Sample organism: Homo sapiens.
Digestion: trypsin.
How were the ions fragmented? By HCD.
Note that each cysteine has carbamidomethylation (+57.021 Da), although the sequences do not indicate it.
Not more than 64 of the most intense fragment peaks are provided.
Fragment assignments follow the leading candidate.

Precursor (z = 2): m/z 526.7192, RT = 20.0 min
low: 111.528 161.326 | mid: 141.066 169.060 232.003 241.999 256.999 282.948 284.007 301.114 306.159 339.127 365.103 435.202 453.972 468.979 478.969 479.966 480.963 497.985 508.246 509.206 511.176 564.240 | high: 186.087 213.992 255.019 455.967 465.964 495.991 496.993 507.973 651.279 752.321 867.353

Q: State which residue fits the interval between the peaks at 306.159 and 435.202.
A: Gap of 129.043 observed, consistent with residue mass 129.043 for glutamate (E).

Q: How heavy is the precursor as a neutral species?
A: 1051.424 Da, found by subtracting 1.00728 from the m/z and multiplying the difference by 2.

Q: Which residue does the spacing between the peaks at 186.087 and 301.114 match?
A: Gap: 115.027 | Match: aspartate (D) | Residue mass: 115.027

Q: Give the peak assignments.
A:
y2: 306.159
y3: 435.202
y4: 564.240
y5: 651.279
y6: 752.321
y7: 867.353
b2: 186.087
b3: 301.114
b2-NH3: 169.060

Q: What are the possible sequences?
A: {"ANDTSEEMR": "firm, 99%"}

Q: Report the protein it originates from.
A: Transient receptor potential cation channel subfamily M member 8 (TRPM8, Q7Z2W7), residues 1071 to 1079.

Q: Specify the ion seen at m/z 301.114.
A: The signal at m/z 301.114 is annotated b3: the first 3 residues (AND), charge 1+.

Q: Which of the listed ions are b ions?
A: b2 and b3.

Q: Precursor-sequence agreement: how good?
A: The theoretical m/z is 526.7193, which gives an error of -0.2 ppm.